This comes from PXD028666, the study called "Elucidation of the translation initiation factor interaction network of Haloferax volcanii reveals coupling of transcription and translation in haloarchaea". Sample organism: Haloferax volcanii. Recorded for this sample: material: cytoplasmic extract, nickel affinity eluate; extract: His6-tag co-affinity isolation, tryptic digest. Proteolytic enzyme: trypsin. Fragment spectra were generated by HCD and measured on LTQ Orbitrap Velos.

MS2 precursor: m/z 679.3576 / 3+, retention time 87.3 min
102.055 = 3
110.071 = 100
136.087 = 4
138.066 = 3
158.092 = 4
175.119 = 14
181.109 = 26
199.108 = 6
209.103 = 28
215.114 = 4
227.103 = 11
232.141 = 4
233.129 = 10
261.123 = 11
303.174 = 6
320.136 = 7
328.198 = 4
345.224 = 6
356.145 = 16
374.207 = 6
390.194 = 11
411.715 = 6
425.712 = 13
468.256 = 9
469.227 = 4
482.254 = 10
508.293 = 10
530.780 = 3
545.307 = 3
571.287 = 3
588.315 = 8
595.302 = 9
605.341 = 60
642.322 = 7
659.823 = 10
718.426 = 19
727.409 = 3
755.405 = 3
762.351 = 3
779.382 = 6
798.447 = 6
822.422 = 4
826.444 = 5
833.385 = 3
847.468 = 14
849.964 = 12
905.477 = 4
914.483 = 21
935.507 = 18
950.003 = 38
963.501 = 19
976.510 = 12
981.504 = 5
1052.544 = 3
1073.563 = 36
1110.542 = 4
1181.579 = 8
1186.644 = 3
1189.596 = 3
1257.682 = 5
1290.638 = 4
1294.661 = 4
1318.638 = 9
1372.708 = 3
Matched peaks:
| m/z | ion |
|---|---|
| 175.12 | y1 +R |
| 232.14 | y2 +G |
| 345.22 | y3 +L |
| 508.29 | y4 +Y |
| 605.34 | y5 +P |
| 303.17 | y5(2+) |
| 718.43 | y6 +L |
| 847.47 | y7 +E |
| 976.51 | y8 +E |
| 1073.56 | y9 +P |
| 1186.64 | y10 +L |
| 1257.68 | y11 +A |
| 1372.71 | y12 +D |
| 849.96 | y15(2+) +GIR |
| 914.48 | y16(2+) +E |
| 950.00 | y17(2+) +A |
| 209.10 | b2 +HA |
| 779.38 | b7 |
| 390.19 | b7(2+) |
| 425.71 | b8(2+) +A |
| 963.50 | b9 +L |
| 482.25 | b9(2+) |
| 530.78 | b10(2+) +P |
| 1189.60 | b11 +E |
| 595.30 | b11(2+) |
| 1318.64 | b12 +E |
| 659.82 | b12(2+) |
| 158.09 | y1-NH3 |
| 215.11 | y2-NH3 |
| 328.20 | y3-NH3 |
| 588.32 | y5-NH3 |
| 905.48 | y16-H2O(2+) |
| 320.14 | b3-H2O |
| 762.35 | b7-NH3 |
| 833.39 | b8-NH3 |
| 181.11 | a2 |
| 935.51 | a9 |
| 1290.64 | a12 |
| 199.11 | internal PE-CO |
| 227.10 | internal PE |
| 233.13 | internal PY-CO |
| 261.12 | internal PY |
| 356.15 | internal PEE |
| 374.21 | internal LPY |
| 469.23 | internal LPEE |
| 102.06 | immonium E |
| 110.07 | immonium H |
Proposed sequence: HAEGIRDALPEELPYLGR
P(correct): 99%
Formula: C90H142N26O28 | Bonds covered: 15 of 17 | Species: Haloferax volcanii